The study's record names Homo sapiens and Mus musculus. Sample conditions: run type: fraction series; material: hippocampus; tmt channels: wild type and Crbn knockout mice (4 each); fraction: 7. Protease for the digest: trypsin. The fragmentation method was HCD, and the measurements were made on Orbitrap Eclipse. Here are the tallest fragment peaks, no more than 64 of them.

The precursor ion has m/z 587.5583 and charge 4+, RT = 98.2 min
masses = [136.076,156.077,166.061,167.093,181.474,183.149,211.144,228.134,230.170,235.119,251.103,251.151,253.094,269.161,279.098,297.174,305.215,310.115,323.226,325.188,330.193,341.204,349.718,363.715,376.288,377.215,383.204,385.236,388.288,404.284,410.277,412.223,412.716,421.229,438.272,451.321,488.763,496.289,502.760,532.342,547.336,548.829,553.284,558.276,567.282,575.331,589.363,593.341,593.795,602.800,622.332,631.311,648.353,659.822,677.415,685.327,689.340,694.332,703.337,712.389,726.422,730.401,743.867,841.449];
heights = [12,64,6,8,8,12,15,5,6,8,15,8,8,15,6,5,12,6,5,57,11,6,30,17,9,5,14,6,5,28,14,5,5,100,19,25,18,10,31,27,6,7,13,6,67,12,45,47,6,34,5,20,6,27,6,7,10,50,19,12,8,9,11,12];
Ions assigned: 421.229 -> b5++; 567.282 -> b7++; 156.077 -> y1+; 325.188 -> int PLN; 694.332 -> b11-H2O++; 593.341 -> y5+; 589.363 -> b3+; 602.800 -> b8++; 502.760 -> b6++; 404.284 -> b1+; 532.342 -> b2+; 659.822 -> b10++; 631.311 -> b9++; 438.272 -> int PLNL; 703.337 -> b11++; 363.715 -> b4++; 269.161 -> y2+; 251.103 -> int DY-CO; 211.144 -> int PL; 383.204 -> y3+; 183.149 -> int PL-CO; 136.076 -> imm(Y); 305.215 -> cleaved tag; 841.449 -> b5+; 743.867 -> b12-H2O++; 496.289 -> y4+; 376.288 -> a1+; 730.401 -> y6+; 251.151 -> y2-H2O+; 726.422 -> b4+; 235.119 -> int HP; 253.094 -> int HD; 310.115 -> int GHD; 558.276 -> b7-H2O++; 593.795 -> b8-H2O++; 279.098 -> int DY; 228.134 -> int LN; 412.716 -> b5-NH3++; 412.223 -> b5-H2O++; 297.174 -> y5++
Shortlist:
1. (+304.21)-VQGHDYEAGGSVIHPLNLH | 0.99
Mass error: -0.0 ppm
Explained intensity: 79%
Backbone bonds with an ion: 17 of 18
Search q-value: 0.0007
Source protein: Prenylcysteine oxidase 1 (Pcyox1, Q9CQF9)
Protein positions: 80-98
Species: Mus musculus
Neutral mass: 2346.204 Da
Specificity: one end was not made by the enzyme